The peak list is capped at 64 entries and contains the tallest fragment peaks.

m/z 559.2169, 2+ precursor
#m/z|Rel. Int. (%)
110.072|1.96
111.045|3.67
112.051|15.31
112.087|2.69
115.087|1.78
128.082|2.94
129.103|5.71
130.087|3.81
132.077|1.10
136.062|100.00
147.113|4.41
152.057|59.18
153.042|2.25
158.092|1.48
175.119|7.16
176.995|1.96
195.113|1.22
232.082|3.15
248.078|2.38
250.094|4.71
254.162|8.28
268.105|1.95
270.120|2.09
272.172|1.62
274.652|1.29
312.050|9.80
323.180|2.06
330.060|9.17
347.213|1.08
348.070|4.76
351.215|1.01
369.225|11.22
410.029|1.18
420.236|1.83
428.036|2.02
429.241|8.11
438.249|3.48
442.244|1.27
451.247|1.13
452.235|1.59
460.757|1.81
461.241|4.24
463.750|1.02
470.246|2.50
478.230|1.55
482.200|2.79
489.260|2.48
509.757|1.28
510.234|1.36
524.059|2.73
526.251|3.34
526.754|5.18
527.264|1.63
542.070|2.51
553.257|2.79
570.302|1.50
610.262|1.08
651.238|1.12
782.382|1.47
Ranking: {"RPS(+79.97)M(+15.99)T(+79.97)PPR": "fairly confident, 90%"}
Modified residues: phosphorylation on S3, oxidation on M4 and phosphorylation on T5
Share of listed intensity explained: 11%
Taxon: Neurospora crassa
Order not shown by the fragments: R1-P2, S3-T5
Peak identities: {"y1": 175.119, "y2": 272.172, "y3": 369.225, "b2": 254.162, "y1-NH3": 158.092, "y3-H2O": 351.215, "b3-H3PO4": 323.180, "b5-H3PO4": 651.238, "p-H3PO4++": 510.234, "immonium R-NH3": 112.087}

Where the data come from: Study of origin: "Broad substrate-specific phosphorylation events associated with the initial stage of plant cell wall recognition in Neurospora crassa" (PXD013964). The sample under study is from Neurospora crassa. Sample conditions: strain: FGSC 2489; genotype: wild type; medium: Vogel's salts, pre-grown on 2% sucrose; treatment: cellobiose; dose: 0.5%; time: 2 minute; extract: IMAC phosphopeptide enrichment. Proteins were proteolysed with trypsin. These spectra were measured on Q Exactive.